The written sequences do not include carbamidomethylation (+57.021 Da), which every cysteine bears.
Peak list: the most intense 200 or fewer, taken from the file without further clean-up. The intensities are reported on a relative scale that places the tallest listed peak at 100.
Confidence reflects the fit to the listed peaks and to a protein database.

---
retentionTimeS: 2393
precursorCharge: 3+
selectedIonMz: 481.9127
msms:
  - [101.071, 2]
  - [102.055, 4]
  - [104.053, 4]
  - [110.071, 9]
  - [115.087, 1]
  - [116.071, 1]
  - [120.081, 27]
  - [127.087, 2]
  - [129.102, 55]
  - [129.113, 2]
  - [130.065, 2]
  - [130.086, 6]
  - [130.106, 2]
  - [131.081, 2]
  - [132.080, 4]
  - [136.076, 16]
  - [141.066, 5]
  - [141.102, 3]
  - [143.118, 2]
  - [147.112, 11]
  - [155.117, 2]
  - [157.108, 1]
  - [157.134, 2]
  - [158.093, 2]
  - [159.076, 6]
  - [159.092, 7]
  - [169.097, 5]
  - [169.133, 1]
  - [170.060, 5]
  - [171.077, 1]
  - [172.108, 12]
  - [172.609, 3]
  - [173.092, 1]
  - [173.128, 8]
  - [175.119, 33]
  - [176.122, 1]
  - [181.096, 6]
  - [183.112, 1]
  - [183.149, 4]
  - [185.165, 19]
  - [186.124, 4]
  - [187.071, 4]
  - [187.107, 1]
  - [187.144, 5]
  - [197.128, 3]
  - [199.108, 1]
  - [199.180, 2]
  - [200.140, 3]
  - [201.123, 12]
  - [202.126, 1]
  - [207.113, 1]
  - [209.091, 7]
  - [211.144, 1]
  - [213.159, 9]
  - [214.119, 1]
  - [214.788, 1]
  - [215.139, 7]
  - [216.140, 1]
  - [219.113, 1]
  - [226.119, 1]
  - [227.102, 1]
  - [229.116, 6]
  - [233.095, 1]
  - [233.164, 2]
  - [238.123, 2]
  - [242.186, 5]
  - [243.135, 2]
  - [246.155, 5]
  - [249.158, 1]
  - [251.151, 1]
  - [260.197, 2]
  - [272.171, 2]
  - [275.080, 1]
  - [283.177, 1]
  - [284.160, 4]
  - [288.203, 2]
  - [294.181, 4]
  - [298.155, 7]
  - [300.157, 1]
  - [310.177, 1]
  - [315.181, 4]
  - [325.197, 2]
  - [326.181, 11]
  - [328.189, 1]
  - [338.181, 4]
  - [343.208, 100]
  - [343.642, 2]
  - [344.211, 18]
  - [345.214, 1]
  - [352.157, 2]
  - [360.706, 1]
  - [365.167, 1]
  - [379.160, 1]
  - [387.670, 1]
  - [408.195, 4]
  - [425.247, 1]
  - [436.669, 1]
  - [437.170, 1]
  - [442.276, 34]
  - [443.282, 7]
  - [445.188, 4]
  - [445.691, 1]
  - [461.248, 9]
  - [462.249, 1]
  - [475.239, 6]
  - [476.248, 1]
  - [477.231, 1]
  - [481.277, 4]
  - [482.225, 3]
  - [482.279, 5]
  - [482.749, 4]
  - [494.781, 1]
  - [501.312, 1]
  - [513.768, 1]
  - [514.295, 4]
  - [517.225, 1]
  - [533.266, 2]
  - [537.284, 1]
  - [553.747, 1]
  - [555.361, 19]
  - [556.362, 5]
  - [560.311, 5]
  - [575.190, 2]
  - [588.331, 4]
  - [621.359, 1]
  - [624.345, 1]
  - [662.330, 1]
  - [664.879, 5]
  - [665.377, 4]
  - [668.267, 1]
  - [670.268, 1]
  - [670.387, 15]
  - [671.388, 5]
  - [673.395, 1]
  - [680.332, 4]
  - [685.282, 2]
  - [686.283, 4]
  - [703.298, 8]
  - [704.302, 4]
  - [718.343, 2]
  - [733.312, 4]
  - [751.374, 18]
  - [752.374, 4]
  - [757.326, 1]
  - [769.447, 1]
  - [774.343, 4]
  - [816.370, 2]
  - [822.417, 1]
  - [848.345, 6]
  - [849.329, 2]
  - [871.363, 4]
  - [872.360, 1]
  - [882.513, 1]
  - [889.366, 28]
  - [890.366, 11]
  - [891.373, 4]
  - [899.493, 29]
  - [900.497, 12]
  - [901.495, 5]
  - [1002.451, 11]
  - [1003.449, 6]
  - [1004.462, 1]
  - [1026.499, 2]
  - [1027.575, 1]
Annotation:
- y1, 175.12
- y2, 246.16
- y3, 343.21
- y3^2+, 172.11
- y4, 442.28
- y5, 555.36
- y6, 670.39
- b2, 315.18
- b2^2+, 158.09
- b6, 703.30
- b6^2+, 352.16
- b7, 774.34
- b7^2+, 387.67
- b8, 889.37
- b8^2+, 445.19
- b9, 1002.45
- y1-18, 157.11
- y3-18, 325.20
- y3-17, 326.18
- y4-17, 425.25
- b2-17, 298.16
- b6-17, 686.28
- b6-17^2+, 343.64
- b7-17^2+, 379.16
- b8-18, 871.36
- int(GT-28), 131.08
- int(GT-18), 141.07
- int(PA-28), 141.10
- int(GT), 159.08
- int(PA), 169.10
- int(VP-28), 169.13
- int(LV-28), 185.17
- int(KG), 186.12
- int(DA), 187.07
- int(VP), 197.13
- int(LV), 213.16
- int(DL), 229.12
- int(ADL), 300.16
- int(DLV), 328.19
- Imm-R, 129.11
- Imm-W, 159.09
- y3^2+ isotope, 172.61
- y1 isotope, 176.12
- y3 isotope, 344.21
- y3 2nd isotope, 345.21
- y4 isotope, 443.28
- b8^2+ isotope, 445.69
- y5 isotope, 556.36
- y6 isotope, 671.39
- b6 isotope, 704.30
- b8-18 isotope, 872.36
- b8 isotope, 890.37
- b8 2nd isotope, 891.37
- b9 isotope, 1003.45
Sequence: WKGTDDADLVPAR, probability 98%
Intensity explained: 51%; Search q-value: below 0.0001; Protein match: Heterochromatin protein 1 (100113560, A0A7M7GFS1); Species: Nasonia vitripennis; Observed mass: 1442.716 Da
Probably mixed in: ISTLKPELVANTR, 3+, precursor 481.28. Ions: b2 201.12, y4 461.25, y5 560.31, y6 673.40, b7 769.45, y8 899.49

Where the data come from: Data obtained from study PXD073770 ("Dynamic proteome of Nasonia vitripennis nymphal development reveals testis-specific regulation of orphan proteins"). Sample from Nasonia vitripennis. The peptides come from proteins digested with trypsin. Which instrument? Q Exactive HF.